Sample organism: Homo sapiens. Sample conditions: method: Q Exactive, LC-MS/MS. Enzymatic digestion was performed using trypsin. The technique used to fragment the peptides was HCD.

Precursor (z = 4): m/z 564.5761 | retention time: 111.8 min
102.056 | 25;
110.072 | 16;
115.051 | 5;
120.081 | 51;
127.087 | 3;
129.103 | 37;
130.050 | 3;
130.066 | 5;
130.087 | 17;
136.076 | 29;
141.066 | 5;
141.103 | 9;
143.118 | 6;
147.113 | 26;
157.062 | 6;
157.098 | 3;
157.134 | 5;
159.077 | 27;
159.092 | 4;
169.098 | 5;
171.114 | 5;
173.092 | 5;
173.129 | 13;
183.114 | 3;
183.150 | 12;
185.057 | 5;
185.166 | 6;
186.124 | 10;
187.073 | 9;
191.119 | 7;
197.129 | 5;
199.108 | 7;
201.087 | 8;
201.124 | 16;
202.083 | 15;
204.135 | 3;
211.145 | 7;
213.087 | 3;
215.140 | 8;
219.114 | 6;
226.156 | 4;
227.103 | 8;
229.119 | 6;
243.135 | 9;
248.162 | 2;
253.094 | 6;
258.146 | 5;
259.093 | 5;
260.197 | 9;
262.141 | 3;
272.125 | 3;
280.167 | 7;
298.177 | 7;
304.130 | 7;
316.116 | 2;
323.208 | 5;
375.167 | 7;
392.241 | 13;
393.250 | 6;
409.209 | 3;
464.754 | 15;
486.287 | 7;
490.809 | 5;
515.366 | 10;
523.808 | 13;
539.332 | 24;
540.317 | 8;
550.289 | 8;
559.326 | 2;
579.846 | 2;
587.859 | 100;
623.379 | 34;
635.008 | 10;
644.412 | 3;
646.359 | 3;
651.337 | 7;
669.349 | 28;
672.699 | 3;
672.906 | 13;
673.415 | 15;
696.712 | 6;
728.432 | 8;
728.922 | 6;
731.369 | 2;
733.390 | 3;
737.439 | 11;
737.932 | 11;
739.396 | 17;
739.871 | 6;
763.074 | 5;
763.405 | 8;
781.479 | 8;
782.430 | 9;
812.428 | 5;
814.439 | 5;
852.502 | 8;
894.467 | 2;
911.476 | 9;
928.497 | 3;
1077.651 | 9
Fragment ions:
ion	m/z
y1 +K	147.113
y2 +I	260.197
y4 +VR	515.366
y5 +E	644.412
y6 +H	781.479
y7 +A	852.502
y8(2+) +K	490.809
y9 +P	1077.651
y9(2+)	539.332
y10(2+) +P	587.859
y10(3+)	392.241
y11(2+) +A	623.379
y12(2+) +V	672.906
y13(2+) +E	737.439
y19(4+)	540.317
b2 +PL	211.145
b3 +S	298.177
b6 +IEE	669.349
b7 +I	782.430
b8 +E	911.476
y1-H2O	129.103
y1-NH3	130.087
y13-H2O(2+)	728.432
y13-NH3(2+)	728.922
b3-H2O	280.167
b4-H2O	393.250
b6-H2O	651.337
a2	183.150
int AP-CO	141.103
int VA-CO	143.118
int AP	169.098
int VA	171.114
int LS-CO	173.129
int LS-H2O	183.114
int LS	201.124
int IE-CO	215.140
int PK	226.156
int EV	229.119
int IE	243.135
int EE	259.093
int PPK	323.208
imm. E	102.056
imm. H	110.072
Interpretation: PLSIEEIEVAPPKAHEVRIK (confident)
Chemical formula: C102H171N27O30
Calculated monoisotopic mass: 2254.2685 Da
Precursor mass error: +3.0 ppm
Explained intensity: 57%
Protein's organism: Homo sapiens
Observed mass: 2254.275 Da